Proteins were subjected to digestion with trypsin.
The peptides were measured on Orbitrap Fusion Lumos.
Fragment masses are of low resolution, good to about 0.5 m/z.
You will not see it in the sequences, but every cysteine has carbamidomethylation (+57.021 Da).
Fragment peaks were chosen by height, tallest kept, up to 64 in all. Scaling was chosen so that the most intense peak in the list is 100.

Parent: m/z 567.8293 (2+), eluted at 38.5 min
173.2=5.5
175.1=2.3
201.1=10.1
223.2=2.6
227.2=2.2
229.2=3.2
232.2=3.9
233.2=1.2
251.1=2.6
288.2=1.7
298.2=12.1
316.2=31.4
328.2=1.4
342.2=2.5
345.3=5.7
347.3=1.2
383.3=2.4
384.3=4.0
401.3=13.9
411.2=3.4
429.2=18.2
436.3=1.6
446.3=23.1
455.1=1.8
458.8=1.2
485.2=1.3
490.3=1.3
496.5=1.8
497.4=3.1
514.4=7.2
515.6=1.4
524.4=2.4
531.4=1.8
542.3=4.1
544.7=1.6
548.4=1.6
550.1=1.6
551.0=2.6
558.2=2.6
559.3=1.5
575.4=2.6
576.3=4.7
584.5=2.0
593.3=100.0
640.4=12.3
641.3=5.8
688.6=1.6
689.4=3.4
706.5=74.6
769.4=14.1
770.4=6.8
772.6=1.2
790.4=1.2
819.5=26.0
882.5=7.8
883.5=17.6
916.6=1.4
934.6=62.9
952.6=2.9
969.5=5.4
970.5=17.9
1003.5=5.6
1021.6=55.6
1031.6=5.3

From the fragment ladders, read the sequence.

Precursor (2+) at m/z 567.8293: neutral mass 1133.644 Da.

y ions read from the C-terminal end; the starting point is water plus a proton (19.018):
y1 175.1: +156.1 = R
y2 232.2: +57.1 = G
y3 345.3: +113.1 = L/I
y4 446.3: +101.0 = T
y5 593.3: +147.0 = F
y6 706.5: +113.2 = L/I
y7 819.5: +113.0 = L/I
y8 934.6: +115.1 = D
y9 1021.6: +87.0 = S
The whole peptide (MH+) lies 113.1 above the last y ion, matching L/I

b-ion ladder, read starting at the N-terminus, from a single proton (1.007):
b2 201.1: +200.1 = a gap that may be A + E, or L/I + S, or T + V (this step gives no order)
b3 316.2: +115.1 = D
b4 429.2: +113.0 = L/I
b5 542.3: +113.1 = L/I
b7 790.4: +248.1 = a gap that may be F + T, or M(+15.99) + T (this step gives no order)
Last b ion to whole peptide (MH+, less water): 326.2 = perhaps Y + Y

Peptide match LSDLLFTLGR; calc. mass 1133.644 Da. The steps do not tell L from I, so the letters chosen there are not shown by the ladders.

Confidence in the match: 99%
Fragment assignments:
593.3	y(5)
706.5	y(6)
934.6	y(8)
1021.6	y(9)
316.2	b(3)
819.5	y(7)
446.3	y(4)
429.2	b(4)
401.3	a(4)
298.2	b(3)-H2O
201.1	b(2)
514.4	a(5)
345.3	y(3)
1003.5	y(9)-H2O
173.2	a(2)
576.3	y(5)-NH3
542.3	b(5)
232.2	y(2)
411.2	b(4)-H2O
575.4	y(5)-H2O
524.4	b(5)-H2O
175.1	y(1)
790.4	b(7)